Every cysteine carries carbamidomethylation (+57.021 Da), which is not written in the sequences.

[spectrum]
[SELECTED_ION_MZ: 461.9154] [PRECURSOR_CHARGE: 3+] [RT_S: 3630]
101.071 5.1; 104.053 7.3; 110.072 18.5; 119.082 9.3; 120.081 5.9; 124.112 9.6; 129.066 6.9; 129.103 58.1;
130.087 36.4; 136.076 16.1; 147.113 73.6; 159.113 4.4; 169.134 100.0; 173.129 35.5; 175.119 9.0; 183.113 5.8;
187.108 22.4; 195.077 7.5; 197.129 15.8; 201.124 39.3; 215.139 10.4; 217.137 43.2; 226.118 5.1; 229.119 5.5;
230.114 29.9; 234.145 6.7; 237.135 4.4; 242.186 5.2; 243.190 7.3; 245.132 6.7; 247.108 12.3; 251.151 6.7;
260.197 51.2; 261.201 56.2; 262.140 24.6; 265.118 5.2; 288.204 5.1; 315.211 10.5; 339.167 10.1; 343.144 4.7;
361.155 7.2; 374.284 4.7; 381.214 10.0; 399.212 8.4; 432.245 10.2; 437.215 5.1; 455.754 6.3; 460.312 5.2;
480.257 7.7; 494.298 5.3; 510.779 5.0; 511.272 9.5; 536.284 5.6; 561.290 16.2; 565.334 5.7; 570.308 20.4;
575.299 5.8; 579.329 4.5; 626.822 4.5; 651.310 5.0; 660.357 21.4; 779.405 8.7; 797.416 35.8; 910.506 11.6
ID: LMTQIHVEAVDK [almost certain]
Bonds covered: 8 of 11; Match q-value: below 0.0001; Observed mass: 1382.724 Da; Stretches of unproven order: L1-M2, T3-Q4, A9-V10
What each peak is: 147.113 is y1 | 262.140 is y2 | 432.245 is y4 | 561.290 is y5 | 660.357 is y6 | 797.416 is y7 | 399.212 is y7 2+ | 910.506 is y8 | 455.754 is y8 2+ | 570.308 is y10 2+ | 245.132 is b2 | 129.103 is y1-H2O | 130.087 is y1-NH3 | 779.405 is y7-H2O | 510.779 is y9-H2O 2+ | 511.272 is y9-NH3 2+ | 626.822 is y11-H2O 2+ | 217.137 is a2 | 343.144 is internal MTQ-H2O | 361.155 is internal MTQ | 437.215 is internal HVEA | 480.257 is internal TQIH | 101.071 is imm(Q) | 104.053 is imm(M) | 110.072 is imm(H)

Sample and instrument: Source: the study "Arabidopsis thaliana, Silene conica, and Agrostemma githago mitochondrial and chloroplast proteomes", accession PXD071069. Sample details: organism: Arabidopsis thaliana; strain: Col-0; material: purified chloroplasts from rosette leaves; time: about 9 weeks after sowing; medium: potting mix, short day (10 h light); extract: PreOmics iST lysis, S-trap tryptic digest. Cleavage enzyme: trypsin. Mass spectrometer: Q Exactive HF. Fragmentation method: HCD.